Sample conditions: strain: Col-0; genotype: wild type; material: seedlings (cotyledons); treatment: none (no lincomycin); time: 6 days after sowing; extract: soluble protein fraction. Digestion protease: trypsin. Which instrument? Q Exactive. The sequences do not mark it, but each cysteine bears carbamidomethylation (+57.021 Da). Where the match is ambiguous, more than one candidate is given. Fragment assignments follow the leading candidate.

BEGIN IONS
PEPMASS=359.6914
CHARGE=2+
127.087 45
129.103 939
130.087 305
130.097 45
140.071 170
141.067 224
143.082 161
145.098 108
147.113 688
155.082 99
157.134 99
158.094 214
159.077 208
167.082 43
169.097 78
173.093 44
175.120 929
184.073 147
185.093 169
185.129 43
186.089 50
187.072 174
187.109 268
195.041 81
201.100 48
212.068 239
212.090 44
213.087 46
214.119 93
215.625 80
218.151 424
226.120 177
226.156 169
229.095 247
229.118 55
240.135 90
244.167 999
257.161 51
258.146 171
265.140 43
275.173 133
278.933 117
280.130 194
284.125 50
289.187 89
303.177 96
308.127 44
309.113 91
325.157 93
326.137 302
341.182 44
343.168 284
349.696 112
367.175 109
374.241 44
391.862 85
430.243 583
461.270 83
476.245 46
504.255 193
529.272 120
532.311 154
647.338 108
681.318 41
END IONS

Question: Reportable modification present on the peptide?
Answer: No reportable modification.

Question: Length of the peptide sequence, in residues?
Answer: Peptide length = 7 residues.

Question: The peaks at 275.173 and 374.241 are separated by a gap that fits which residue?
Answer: The gap comes to 99.068. The residue that fits is valine (V), residue mass 99.068.

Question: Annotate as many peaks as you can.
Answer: 129.103 y1-H2O; 130.087 y1-NH3; 147.113 y1; 159.077 a2; 187.072 b2; 257.161 y2-H2O; 258.146 y2-NH3; 275.173 y2; 374.241 y3; 461.270 y4; 532.311 y5; 647.338 y6

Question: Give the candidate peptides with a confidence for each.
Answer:
- ADASVQK (99%)